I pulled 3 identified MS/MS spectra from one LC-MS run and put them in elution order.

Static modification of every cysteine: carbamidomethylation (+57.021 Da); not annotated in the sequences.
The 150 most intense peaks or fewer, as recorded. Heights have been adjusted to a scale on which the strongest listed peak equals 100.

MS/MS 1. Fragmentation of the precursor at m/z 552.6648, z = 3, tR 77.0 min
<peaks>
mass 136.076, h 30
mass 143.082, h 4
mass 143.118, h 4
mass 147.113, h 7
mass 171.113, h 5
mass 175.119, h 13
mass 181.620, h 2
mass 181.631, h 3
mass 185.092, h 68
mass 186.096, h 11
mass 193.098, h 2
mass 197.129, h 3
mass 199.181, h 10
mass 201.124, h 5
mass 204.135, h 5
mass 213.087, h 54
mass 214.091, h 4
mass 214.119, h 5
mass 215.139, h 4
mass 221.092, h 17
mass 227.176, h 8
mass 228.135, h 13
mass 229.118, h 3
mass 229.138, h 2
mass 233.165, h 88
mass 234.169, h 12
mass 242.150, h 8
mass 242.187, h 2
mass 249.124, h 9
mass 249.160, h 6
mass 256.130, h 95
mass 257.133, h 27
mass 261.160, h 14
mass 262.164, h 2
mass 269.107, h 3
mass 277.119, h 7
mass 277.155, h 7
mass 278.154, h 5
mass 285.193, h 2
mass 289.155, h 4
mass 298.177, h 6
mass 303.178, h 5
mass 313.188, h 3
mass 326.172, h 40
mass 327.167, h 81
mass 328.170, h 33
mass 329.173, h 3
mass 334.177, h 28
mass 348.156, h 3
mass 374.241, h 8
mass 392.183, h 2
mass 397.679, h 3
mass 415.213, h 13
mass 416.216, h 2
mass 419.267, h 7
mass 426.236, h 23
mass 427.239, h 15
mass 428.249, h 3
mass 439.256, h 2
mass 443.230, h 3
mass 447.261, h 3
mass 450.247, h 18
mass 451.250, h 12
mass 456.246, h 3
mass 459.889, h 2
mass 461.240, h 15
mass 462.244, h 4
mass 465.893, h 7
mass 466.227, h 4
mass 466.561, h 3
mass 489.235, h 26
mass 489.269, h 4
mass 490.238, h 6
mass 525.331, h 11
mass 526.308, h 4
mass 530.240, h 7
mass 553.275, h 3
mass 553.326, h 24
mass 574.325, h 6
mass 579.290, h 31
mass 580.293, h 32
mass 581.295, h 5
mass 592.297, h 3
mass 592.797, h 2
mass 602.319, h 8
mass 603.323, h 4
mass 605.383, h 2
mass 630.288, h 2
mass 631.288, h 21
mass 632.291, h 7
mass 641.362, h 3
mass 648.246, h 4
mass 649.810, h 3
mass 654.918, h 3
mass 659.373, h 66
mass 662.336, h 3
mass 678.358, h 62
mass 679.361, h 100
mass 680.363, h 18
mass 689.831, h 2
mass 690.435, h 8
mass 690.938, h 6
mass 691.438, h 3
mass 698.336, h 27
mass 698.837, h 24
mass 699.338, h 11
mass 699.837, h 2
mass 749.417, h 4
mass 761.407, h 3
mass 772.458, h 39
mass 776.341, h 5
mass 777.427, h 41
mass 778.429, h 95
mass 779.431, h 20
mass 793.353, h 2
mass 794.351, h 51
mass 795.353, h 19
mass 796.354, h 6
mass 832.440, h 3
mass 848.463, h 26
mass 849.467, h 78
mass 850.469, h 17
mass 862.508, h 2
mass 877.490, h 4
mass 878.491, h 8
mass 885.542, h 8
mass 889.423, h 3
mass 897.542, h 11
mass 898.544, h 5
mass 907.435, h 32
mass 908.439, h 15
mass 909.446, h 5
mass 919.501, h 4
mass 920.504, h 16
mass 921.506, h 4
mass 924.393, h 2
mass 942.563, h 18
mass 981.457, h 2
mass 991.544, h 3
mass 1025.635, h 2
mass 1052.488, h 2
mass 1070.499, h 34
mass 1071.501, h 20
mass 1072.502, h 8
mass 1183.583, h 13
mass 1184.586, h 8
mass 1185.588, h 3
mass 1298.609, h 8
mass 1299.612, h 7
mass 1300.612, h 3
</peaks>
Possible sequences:
1. FEAVALKPDLVNVIK: 90%
Calculated mass: 1654.9658 Da
Mass error: +4.1 ppm
Matched intensity: 3%
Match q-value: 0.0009
Neutral mass: 1654.973 Da
Stretches of unproven order: F1-E2, A5-L6, P8-I14
Peak identities:
m/z 147.113: y1
m/z 242.187: y2-H2O
m/z 249.124: a2
m/z 277.119: b2
m/z 348.156: b3
m/z 605.383: y11++
m/z 654.918: y12++
m/z 690.435: y13++
m/z 690.938: y13++ isotope
m/z 691.438: y13++ 2nd isotope
m/z 897.542: y8
m/z 898.544: y8 isotope
m/z 1025.635: y9
Another precursor seems to contribute: FIPDIYIYTDHMK, charge 3, m/z 552.61; its peaks: b2 261.160, y2 278.154, y3 415.213, y4 530.240, y5 631.288, y6 794.351, y7 907.435, y8 1070.499, y9 1183.583, y10 1298.609

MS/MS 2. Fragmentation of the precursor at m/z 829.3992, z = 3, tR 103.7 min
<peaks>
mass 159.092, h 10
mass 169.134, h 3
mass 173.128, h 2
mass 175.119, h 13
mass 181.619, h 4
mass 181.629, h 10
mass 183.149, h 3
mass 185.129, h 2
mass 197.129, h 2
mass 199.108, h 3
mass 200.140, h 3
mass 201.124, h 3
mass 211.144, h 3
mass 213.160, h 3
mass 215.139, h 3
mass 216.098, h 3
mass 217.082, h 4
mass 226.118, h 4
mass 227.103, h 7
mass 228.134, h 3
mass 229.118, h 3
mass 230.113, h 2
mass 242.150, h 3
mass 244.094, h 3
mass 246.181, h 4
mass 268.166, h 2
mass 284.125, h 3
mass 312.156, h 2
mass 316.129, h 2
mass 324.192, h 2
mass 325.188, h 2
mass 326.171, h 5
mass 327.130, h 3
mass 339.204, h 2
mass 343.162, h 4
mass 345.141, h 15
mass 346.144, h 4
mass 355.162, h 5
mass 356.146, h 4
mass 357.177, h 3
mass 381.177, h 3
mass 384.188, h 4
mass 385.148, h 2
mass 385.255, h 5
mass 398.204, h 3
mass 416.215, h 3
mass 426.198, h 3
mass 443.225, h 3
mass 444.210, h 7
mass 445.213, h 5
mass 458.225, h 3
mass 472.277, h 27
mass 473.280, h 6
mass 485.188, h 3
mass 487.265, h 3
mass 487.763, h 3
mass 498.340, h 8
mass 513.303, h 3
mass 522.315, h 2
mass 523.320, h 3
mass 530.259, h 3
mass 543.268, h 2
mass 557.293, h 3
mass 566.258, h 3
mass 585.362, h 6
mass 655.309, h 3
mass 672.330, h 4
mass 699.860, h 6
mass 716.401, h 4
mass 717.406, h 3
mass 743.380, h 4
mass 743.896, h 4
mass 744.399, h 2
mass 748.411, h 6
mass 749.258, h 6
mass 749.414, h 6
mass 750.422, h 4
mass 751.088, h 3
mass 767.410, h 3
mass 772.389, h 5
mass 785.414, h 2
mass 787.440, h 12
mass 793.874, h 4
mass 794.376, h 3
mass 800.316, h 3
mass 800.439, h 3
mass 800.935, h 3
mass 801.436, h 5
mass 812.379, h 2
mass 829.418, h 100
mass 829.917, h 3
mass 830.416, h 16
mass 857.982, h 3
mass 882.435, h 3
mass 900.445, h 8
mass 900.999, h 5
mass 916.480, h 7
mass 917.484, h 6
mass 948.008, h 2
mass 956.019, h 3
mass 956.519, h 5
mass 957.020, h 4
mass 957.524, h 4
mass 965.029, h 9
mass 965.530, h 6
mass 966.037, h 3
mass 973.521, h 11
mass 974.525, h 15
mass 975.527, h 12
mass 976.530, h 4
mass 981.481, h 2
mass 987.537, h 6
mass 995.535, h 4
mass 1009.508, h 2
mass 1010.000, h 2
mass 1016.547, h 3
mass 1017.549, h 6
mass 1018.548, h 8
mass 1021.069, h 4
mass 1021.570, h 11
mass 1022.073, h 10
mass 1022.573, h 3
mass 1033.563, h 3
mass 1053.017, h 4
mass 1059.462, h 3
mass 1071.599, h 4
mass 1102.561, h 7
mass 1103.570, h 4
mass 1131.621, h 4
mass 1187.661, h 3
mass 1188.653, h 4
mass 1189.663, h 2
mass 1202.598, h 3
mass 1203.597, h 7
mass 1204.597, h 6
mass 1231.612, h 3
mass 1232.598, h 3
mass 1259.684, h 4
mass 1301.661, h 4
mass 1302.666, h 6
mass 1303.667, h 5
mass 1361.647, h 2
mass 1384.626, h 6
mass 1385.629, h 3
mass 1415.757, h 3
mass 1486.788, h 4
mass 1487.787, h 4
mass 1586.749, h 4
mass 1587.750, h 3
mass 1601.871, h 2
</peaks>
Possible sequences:
1. QTAAASAALDPEEEWEAMLPEVK: 99%
Calculated mass: 2485.1683 Da
Mass error: +3.0 ppm
Matched intensity: 24%
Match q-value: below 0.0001
From protein: Condensin complex subunit 1 (Ncapd2, A0A9J7GFE8)
Residues: 466-488
Species: Cricetulus griseus
Neutral mass: 2485.176 Da
Stretches of unproven order: Q1-T2, P11-E13, P20-E21, V22-K23
Peak identities:
m/z 159.092: immonium W
m/z 230.113: b2
m/z 246.181: y2
m/z 284.125: b3-NH3
m/z 326.171: internal LDP
m/z 355.162: b4-NH3
m/z 356.146: internal PEE
m/z 426.198: b5-NH3
m/z 443.225: b5
m/z 445.213: internal EAML
m/z 472.277: y4
m/z 473.280: y4 isotope
m/z 485.188: internal PEEE
m/z 530.259: b6
m/z 543.268: y9-NH3++
m/z 585.362: y5
m/z 655.309: b8-NH3
m/z 672.330: b8
m/z 716.401: y6
m/z 717.406: y6 isotope
m/z 767.410: b9-H2O
m/z 785.414: b9
m/z 787.440: y7
m/z 793.874: y13++
m/z 794.376: y13++ isotope
m/z 800.316: internal PEEEWE
m/z 882.435: b10-H2O
m/z 900.445: b10
m/z 916.480: y8
m/z 917.484: y8 isotope
m/z 1102.561: y9
m/z 1103.570: y9 isotope
m/z 1231.612: y10
m/z 1384.626: b14
m/z 1385.629: b14 isotope
m/z 1586.749: y13
m/z 1587.750: y13 isotope

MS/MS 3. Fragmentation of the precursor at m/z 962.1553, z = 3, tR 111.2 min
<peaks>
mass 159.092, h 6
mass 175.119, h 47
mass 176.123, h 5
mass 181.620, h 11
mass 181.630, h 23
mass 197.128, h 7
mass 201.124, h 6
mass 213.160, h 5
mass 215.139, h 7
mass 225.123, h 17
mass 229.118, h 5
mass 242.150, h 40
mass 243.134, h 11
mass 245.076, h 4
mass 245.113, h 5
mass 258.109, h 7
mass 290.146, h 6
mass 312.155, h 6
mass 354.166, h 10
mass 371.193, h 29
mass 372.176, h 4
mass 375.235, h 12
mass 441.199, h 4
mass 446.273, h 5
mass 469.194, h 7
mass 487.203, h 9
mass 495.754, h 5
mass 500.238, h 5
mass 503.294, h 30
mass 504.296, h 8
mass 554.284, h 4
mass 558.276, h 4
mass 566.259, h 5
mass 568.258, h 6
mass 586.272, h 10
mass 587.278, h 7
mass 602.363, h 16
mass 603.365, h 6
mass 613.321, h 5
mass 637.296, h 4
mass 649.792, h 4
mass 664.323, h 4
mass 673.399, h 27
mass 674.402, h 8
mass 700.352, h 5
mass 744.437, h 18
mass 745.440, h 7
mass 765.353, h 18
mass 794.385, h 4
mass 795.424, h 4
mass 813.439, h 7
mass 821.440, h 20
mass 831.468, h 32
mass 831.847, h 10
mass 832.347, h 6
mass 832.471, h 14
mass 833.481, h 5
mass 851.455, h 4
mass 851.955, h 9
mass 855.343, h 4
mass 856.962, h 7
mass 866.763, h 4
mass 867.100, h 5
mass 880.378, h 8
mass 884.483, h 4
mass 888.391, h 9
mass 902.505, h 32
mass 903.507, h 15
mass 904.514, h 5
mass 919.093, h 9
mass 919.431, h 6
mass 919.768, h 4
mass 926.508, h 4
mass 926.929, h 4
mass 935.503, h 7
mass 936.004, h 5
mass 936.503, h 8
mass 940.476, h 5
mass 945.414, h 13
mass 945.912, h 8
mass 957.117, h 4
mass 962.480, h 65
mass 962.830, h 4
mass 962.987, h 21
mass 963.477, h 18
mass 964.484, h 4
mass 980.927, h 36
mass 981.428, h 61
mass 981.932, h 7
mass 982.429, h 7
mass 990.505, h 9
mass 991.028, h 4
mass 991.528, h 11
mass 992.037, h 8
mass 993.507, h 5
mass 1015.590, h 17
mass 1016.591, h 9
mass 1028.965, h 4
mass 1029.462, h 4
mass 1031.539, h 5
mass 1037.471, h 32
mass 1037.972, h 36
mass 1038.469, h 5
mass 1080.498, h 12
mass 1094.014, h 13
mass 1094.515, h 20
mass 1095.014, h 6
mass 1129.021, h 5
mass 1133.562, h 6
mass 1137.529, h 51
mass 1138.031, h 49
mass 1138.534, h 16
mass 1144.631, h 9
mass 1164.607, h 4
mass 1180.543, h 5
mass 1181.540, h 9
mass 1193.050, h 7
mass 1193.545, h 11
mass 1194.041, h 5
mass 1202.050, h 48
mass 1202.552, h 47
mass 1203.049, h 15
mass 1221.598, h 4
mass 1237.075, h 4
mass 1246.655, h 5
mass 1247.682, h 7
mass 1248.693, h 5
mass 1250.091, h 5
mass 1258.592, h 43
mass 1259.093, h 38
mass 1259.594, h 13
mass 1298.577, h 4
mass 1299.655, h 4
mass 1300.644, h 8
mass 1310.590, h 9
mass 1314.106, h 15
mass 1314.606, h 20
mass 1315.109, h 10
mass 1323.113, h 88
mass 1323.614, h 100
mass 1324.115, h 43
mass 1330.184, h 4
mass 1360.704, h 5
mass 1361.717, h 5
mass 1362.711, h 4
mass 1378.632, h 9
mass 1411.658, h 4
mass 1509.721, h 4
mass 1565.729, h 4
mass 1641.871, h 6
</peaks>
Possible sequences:
1. EIEDVSSSGPPEALLDTELASAAVGASLR: 99%
Calculated mass: 2883.4349 Da
Mass error: +3.2 ppm
Matched intensity: 25%
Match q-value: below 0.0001
Neutral mass: 2883.444 Da
Stretches of unproven order: E1-I2, S6-G9, P10-A13, D16-T17, S27-L28
Peak identities:
m/z 175.119: y1
m/z 176.123: y1 isotope
m/z 215.139: a2
m/z 225.123: b2-H2O
m/z 242.150: internal AAV
m/z 243.134: b2
m/z 354.166: b3-H2O
m/z 372.176: b3
m/z 375.235: y3
m/z 446.273: y4
m/z 469.194: b4-H2O
m/z 487.203: b4
m/z 503.294: y5
m/z 504.296: y5 isotope
m/z 558.276: a5
m/z 568.258: b5-H2O
m/z 586.272: b5
m/z 587.278: b5 isotope
m/z 602.363: y6
m/z 603.365: y6 isotope
m/z 673.399: y7
m/z 674.402: y7 isotope
m/z 744.437: y8
m/z 745.440: y8 isotope
m/z 831.468: y9
m/z 832.471: y9 isotope
m/z 833.481: y9 2nd isotope
m/z 902.505: y10
m/z 903.507: y10 isotope
m/z 904.514: y10 2nd isotope
m/z 991.028: y20++
m/z 1015.590: y11
m/z 1016.591: y11 isotope
m/z 1144.631: y12
m/z 1298.577: b13
m/z 1360.704: y14
m/z 1361.717: y14 isotope
m/z 1362.711: y14 2nd isotope
m/z 1411.658: b14

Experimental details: The sample derives from Cricetulus griseus. A non-antibody-producing CHO-K1GS cell line was grown in shake flasks to compare the proteome of exponential and stationary growth phases. Cells were harvested at 96 h (exponential, n = 4 flasks) and at 168 h (stationary, n = 4 flasks) after seeding. Conditions of this sample: strain: CHO-K1GS (non-antibody producing); material: cell pellet; medium: CD FortiCHO with 4 mM L-glutamine; treatment: cycloheximide before harvest; dose: 100 µg/ml for 5 min; time: 96 h (exponential phase). Cleavage enzyme: trypsin. Spectra were recorded on Orbitrap Eclipse using HCD fragmentation.